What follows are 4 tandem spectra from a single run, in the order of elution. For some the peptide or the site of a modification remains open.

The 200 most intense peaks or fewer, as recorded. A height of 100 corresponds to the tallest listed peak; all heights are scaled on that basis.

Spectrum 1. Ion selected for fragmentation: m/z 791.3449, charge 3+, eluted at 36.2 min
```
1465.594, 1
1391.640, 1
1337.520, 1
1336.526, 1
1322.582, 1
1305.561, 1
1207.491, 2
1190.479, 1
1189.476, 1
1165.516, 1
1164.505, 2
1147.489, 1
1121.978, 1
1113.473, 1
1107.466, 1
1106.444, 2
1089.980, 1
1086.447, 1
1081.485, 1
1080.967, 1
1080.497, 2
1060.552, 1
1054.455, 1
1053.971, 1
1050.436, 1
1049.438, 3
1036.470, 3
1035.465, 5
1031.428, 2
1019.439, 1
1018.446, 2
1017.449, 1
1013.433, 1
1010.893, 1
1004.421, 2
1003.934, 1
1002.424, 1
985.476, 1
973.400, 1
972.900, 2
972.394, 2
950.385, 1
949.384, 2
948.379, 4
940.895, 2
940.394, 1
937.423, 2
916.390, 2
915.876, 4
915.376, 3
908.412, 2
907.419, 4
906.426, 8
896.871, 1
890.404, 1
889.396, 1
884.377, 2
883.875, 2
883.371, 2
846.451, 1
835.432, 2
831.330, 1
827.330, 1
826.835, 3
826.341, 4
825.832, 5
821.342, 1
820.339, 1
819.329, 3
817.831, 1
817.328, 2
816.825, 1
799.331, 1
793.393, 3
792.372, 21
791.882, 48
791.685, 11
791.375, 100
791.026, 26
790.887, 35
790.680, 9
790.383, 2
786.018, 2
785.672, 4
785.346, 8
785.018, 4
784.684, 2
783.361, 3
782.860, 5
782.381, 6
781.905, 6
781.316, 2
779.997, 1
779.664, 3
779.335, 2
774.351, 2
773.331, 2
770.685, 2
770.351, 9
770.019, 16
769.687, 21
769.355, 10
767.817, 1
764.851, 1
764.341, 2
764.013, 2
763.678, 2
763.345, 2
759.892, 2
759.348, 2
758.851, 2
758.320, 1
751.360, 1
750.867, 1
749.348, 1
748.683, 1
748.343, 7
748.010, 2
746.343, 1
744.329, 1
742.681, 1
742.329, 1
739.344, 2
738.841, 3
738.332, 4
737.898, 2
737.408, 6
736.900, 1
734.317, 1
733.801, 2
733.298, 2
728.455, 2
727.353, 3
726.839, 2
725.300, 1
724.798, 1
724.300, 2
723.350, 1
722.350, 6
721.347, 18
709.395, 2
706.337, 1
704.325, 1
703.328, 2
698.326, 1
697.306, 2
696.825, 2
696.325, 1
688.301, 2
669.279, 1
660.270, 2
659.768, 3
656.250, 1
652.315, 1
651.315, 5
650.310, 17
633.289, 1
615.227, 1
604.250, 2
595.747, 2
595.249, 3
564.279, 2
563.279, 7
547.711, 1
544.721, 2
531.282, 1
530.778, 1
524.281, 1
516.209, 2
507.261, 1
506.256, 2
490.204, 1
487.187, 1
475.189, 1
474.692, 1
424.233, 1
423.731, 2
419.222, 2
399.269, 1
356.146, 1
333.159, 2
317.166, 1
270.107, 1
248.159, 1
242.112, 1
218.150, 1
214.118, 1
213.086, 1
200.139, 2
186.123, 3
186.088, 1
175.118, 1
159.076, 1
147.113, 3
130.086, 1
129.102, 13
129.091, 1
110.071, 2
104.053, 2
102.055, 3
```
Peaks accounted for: 102.055 -> Imm-E; 104.053 -> Imm-M; 129.102 -> y1-H2O; 130.086 -> y1-NH3; 147.113 -> y1; 159.076 -> TG internal; 186.088 -> NA internal; 186.123 -> GK internal; 248.159 -> y2; 333.159 -> b3; 356.146 -> PEE internal; 419.222 -> y4; 474.692 -> b8^2; 487.187 -> PEEM internal; 506.256 -> y5; 507.261 -> y5 isotope; 516.209 -> b9-H2O^2; 544.721 -> b10-H2O^2; 563.279 -> y6; 564.279 -> y6 isotope; 595.249 -> b11-H2O^2; 595.747 -> b11-H2O^2 isotope; 604.250 -> b11^2; 633.289 -> y13^2; 650.310 -> y7; 651.315 -> y7 isotope; 652.315 -> y7 2nd isotope; 659.768 -> b12-H2O^2; 660.270 -> b12-H2O^2 isotope; 688.301 -> b6; 703.328 -> y8-H2O; 704.325 -> y8-H2O isotope; 721.347 -> y8; 722.350 -> y8 isotope; 723.350 -> y8 2nd isotope; 724.300 -> b13-H2O^2; 724.798 -> b13-H2O^2 isotope; 725.300 -> b13-H2O^2 2nd isotope; 733.298 -> b13^2; 733.801 -> b13^2 isotope; 781.316 -> b14-H2O^2; 816.825 -> b15-H2O^2; 817.328 -> b15-NH3^2; 817.831 -> b15-NH3^2 isotope; 819.329 -> b7; 820.339 -> b7 isotope; 825.832 -> b15^2; 826.341 -> b15^2 isotope; 826.835 -> b15^2 2nd isotope; 827.330 -> b15^2 3rd isotope; 884.377 -> b8-CH4SO; 889.396 -> y10-NH3; 890.404 -> y10-NH3 isotope; 906.426 -> y10; 948.379 -> b8; 949.384 -> b8 isotope; 950.385 -> b8 2nd isotope; 1017.449 -> y11-H2O; 1018.446 -> y11-NH3; 1031.428 -> b9-H2O; 1035.465 -> y11; 1036.470 -> y11 isotope; 1049.438 -> b9; 1050.436 -> b9 isotope; 1106.444 -> b10; 1147.489 -> y12-NH3; 1164.505 -> y12; 1165.516 -> y12 isotope; 1189.476 -> b11-H2O; 1190.479 -> b11-H2O isotope; 1207.491 -> b11; 1305.561 -> y14-NH3; 1322.582 -> y14; 1336.526 -> b12; 1337.520 -> b12 isotope; 1465.594 -> b13
Possible peptides:
1. M[Oxidation]GKPEEMETGTEENAASGSGNTK via the M+1 peak (confidence 95%)
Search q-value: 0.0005
Observed mass: 2371.013 Da (M+1 peak)

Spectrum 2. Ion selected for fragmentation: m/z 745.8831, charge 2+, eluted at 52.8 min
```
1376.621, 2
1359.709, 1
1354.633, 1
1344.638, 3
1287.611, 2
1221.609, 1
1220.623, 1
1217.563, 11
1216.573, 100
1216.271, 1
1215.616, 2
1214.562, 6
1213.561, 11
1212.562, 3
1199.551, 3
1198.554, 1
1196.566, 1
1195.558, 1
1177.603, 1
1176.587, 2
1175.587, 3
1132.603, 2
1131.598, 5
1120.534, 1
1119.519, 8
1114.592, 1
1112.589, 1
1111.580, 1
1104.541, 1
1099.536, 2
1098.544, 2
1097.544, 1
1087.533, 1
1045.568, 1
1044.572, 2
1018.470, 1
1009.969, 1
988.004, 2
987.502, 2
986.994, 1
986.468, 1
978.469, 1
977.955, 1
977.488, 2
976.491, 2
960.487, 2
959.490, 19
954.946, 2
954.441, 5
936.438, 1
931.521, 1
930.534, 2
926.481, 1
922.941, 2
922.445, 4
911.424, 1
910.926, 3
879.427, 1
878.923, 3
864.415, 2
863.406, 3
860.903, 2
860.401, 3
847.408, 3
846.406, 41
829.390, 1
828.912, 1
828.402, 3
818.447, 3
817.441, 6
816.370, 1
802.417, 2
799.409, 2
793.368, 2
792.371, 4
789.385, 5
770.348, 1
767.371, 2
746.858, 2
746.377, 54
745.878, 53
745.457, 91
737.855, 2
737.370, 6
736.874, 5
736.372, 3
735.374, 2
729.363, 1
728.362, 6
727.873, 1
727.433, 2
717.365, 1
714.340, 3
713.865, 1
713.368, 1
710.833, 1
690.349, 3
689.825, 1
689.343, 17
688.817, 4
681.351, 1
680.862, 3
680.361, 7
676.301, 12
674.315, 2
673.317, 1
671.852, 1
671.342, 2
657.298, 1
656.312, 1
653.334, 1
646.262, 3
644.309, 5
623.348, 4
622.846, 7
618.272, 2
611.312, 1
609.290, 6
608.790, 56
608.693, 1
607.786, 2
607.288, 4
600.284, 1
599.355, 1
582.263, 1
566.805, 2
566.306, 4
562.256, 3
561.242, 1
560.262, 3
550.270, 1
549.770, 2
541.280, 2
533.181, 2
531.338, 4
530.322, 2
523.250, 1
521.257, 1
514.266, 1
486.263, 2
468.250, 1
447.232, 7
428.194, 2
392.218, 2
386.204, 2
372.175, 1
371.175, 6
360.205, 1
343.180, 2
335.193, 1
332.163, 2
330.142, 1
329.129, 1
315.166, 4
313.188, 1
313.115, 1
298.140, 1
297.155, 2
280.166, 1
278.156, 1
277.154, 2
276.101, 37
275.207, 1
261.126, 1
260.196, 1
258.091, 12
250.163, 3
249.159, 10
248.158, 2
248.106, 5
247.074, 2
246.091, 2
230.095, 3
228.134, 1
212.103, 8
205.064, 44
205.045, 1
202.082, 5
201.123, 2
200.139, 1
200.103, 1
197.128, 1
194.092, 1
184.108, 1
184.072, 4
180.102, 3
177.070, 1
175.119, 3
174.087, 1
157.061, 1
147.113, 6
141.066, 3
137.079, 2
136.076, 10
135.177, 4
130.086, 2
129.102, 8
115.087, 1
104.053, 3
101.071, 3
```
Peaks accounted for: 104.053 -> Imm-M; 129.102 -> y1-H2O; 130.086 -> y1-NH3; 147.113 -> y1; 247.074 -> b2; 248.158 -> y2; 332.163 -> a3; 335.193 -> y3; 392.218 -> y4; 514.266 -> y10-NH3^2; 521.257 -> y5; 541.280 -> b10-H2O^2; 561.242 -> b5; 566.306 -> y11^2; 566.805 -> y11^2 isotope; 622.846 -> y12^2; 623.348 -> y12^2 isotope; 656.312 -> b6-H2O; 657.298 -> b6-NH3; 671.342 -> y7-H2O; 671.852 -> y13-NH3^2; 674.315 -> b6; 680.361 -> y13^2; 680.862 -> y13^2 isotope; 689.343 -> y7; 690.349 -> y7 isotope; 736.874 -> precursor-H2O^2; 737.370 -> precursor-NH3^2; 745.878 -> precursor^2; 746.377 -> precursor^2 isotope; 802.417 -> b7; 817.441 -> y8; 818.447 -> y8 isotope; 930.534 -> y9; 1044.572 -> y10; 1045.568 -> y10 isotope; 1114.592 -> y11-NH3; 1131.598 -> y11; 1132.603 -> y11 isotope; 1344.638 -> b13; 1359.709 -> y13
Possible peptides:
1. MN[Deamidated]LSNLKPAEGSTK (confidence 90%)
Precursor mass error: +4.7 ppm
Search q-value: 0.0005
Observed mass: 1489.752 Da

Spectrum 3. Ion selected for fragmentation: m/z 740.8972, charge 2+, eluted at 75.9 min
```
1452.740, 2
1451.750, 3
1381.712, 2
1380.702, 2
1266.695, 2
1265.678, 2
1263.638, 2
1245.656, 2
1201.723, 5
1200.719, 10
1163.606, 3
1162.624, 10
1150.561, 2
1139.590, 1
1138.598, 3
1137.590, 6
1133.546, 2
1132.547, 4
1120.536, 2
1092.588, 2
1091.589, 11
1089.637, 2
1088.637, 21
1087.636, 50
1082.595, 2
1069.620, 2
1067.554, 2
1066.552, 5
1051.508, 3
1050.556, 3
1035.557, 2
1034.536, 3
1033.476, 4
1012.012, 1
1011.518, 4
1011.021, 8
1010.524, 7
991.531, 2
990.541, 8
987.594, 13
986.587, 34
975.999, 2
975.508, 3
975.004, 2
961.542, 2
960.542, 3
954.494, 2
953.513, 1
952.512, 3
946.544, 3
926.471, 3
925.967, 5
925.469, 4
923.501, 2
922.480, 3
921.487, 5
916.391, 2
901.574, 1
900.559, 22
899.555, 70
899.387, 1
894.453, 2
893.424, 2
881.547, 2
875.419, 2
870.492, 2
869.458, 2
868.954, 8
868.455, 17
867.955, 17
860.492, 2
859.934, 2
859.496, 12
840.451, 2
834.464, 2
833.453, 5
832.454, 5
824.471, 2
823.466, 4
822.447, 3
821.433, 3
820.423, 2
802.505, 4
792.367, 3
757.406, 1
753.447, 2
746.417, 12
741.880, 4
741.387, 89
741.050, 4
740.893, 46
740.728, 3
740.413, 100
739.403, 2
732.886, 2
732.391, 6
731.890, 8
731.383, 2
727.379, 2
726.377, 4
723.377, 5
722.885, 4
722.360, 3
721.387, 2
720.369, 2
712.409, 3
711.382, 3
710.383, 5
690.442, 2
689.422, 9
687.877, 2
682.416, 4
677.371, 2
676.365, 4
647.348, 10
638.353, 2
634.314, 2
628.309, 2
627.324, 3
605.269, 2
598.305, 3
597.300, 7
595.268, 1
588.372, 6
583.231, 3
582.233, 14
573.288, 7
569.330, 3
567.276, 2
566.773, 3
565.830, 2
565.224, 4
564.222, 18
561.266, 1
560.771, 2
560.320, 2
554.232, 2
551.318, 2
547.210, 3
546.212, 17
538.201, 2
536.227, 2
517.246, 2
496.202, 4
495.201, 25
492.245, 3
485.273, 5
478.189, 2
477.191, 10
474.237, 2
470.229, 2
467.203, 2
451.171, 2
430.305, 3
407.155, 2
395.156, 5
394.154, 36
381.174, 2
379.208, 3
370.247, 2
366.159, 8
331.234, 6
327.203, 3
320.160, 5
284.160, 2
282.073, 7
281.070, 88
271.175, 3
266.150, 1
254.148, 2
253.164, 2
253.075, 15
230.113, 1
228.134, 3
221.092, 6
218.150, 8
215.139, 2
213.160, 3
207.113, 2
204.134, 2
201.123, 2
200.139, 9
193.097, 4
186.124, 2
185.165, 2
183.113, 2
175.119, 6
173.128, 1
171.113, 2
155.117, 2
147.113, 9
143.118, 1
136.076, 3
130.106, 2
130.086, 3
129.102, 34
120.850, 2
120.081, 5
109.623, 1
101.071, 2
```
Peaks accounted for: 129.102 -> y1-H2O; 130.086 -> y1-NH3; 130.106 -> y1-H2O isotope; 147.113 -> y1; 185.165 -> VL-CO internal; 200.139 -> y2-H2O; 201.123 -> y2-NH3; 213.160 -> VL internal; 215.139 -> IT internal; 218.150 -> y2; 253.075 -> a2; 281.070 -> b2; 282.073 -> b2 isotope; 331.234 -> y3; 366.159 -> a3; 394.154 -> b3; 395.156 -> b3 isotope; 430.305 -> y4; 467.203 -> a4; 477.191 -> b4-H2O; 495.201 -> b4; 496.202 -> b4 isotope; 517.246 -> b10-H2O^2; 564.222 -> b5-H2O; 565.224 -> b5-H2O isotope; 566.773 -> b11-H2O^2; 567.276 -> b11-H2O^2 isotope; 569.330 -> PITGTV internal; 582.233 -> b5; 583.231 -> b5 isotope; 588.372 -> y6; 689.422 -> y7; 731.890 -> precursor-H2O^2; 732.391 -> precursor-H2O^2 isotope; 732.886 -> precursor-H2O^2 2nd isotope; 740.893 -> precursor^2; 792.367 -> b7; 802.505 -> y8; 881.547 -> y9-H2O; 893.424 -> b8; 899.555 -> y9; 900.559 -> y9 isotope; 986.587 -> y10; 987.594 -> y10 isotope; 1033.476 -> b10-H2O; 1069.620 -> y11-H2O; 1087.636 -> y11; 1088.637 -> y11 isotope; 1089.637 -> y11 2nd isotope; 1132.547 -> b11-H2O; 1133.546 -> b11-H2O isotope; 1150.561 -> b11; 1200.719 -> y12; 1201.723 -> y12 isotope; 1263.638 -> b12
Possible peptides:
1. C[Pyro-carbamidomethyl]HITSPITGTVLAK (confidence 75%)
2. other (confidence 25%)
Observed mass: 1479.780 Da

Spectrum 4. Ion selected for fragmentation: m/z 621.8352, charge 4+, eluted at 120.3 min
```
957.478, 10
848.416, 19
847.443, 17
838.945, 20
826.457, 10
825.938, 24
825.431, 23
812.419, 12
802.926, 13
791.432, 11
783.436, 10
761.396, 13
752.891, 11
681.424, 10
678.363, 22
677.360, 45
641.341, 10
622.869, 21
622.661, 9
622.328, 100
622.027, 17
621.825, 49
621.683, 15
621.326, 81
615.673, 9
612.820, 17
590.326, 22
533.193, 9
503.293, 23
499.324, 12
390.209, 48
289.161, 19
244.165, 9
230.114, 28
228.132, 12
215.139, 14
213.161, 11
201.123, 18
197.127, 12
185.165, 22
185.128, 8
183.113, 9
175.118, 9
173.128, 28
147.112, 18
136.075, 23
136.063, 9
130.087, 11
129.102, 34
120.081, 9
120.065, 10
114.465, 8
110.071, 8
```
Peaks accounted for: 136.075 -> Imm-Y; 173.128 -> a2; 175.118 -> y1; 183.113 -> b2-H2O; 185.128 -> AL internal; 197.127 -> VP internal; 201.123 -> b2; 215.139 -> LT internal; 244.165 -> a3; 289.161 -> y3; 390.209 -> y4; 499.324 -> b5; 503.293 -> y5; 590.326 -> y6; 677.360 -> y7; 678.363 -> y7 isotope; 752.891 -> b14-NH3^2; 761.396 -> b14^2; 802.926 -> b15-H2O^2; 847.443 -> b16^2
Possible peptides:
1. LSAKVPLKEMSSYSTALSSLTGGR via the M+1 peak (confidence 70%)
2. LSAKVPLKEM[Oxidation]ASYSTALSSLTGGR via the M+1 peak (confidence 20%)
Observed mass: 2483.312 Da (M+1 peak)

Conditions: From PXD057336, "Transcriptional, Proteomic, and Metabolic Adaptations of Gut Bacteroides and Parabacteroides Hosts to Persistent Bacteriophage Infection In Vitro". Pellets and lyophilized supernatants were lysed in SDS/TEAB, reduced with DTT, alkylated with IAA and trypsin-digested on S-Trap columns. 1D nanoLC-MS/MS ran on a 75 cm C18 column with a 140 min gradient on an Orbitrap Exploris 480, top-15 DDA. Enzymatic digestion was performed using trypsin. Acquisition: HCD on Orbitrap Exploris 480.